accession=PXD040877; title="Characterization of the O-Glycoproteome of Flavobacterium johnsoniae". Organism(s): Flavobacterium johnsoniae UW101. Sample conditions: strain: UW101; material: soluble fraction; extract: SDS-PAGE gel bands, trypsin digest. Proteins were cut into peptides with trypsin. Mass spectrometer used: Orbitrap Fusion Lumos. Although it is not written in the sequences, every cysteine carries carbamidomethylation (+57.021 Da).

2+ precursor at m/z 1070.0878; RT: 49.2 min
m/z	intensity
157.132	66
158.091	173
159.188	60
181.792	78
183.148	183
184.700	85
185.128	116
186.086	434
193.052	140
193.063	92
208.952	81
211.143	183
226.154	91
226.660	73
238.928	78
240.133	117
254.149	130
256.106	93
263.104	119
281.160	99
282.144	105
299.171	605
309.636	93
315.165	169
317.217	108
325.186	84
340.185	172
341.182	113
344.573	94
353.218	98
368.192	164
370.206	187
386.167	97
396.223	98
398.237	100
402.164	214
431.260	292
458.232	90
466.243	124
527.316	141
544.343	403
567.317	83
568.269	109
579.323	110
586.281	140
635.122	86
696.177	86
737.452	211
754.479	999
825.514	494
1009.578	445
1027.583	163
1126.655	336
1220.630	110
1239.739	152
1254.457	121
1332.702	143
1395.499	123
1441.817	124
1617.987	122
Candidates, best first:
1. NAIAESLSNLVW[Oxidation]APIINGLK	fairly confident, 90%
Mods: oxidation on W12 | Species: Flavobacterium johnsoniae | Measured neutral mass: 2138.161 Da | Order not fixed by the main ion series: N1-A2, E5-S6, L7-N9, P14-I15, G18-K20
Peaks accounted for:
157.132	66	internal-AI-CO
158.091	173	a2
159.188	60	?
181.792	78	?
183.148	183	internal-PI-CO
184.700	85	?
185.128	116	internal-AI
186.086	434	b2
193.052	140	?
193.063	92	?
208.952	81	?
211.143	183	internal-PI
226.154	91	?
226.660	73	?
238.928	78	?
240.133	117	?
254.149	130	?
256.106	93	?
263.104	119	?
281.160	99	b3-H2O
282.144	105	b3-NH3
299.171	605	b3
309.636	93	?
315.165	169	internal-LSN
317.217	108	y3
325.186	84	?
340.185	172	?
341.182	113	?
344.573	94	?
353.218	98	?
368.192	164	?
370.206	187	b4
386.167	97	?
396.223	98	?
398.237	100	internal-IING
402.164	214	?
431.260	292	y4
458.232	90	?
466.243	124	?
527.316	141	y5-NH3
544.343	403	y5
567.317	83	?
568.269	109	b6-H2O
579.323	110	?
586.281	140	b6
635.122	86	?
696.177	86	?
737.452	211	y7-NH3
754.479	999	y7
825.514	494	y8
1009.578	445	?
1027.583	163	y9
1126.655	336	y10
1220.630	110	?
1239.739	152	y11
1254.457	121	?
1332.702	143	?
1395.499	123	?
1441.817	124	?
1617.987	122	?